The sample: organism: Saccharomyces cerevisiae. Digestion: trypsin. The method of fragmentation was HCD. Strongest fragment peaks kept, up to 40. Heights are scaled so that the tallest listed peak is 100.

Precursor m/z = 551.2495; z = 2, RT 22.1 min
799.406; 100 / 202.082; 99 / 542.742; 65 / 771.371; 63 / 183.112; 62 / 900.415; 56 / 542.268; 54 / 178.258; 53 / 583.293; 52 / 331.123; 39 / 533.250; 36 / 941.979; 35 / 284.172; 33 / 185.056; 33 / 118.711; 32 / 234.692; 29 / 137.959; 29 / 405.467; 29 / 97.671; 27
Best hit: SNESTANNHK
Certainty: strong, 90%
Mods: none; Molecular formula: C42H68N16O19; Calculated monoisotopic mass: 1100.4847 Da; Order not shown by the fragments: S1-N2, S4-T5, A6-N8, H9-K10
Peak assignments: 185.06 (b2-NH3); 202.08 (b2); 284.17 (y2); 331.12 (b3); 583.29 (y5); 771.37 (y7); 900.42 (y8)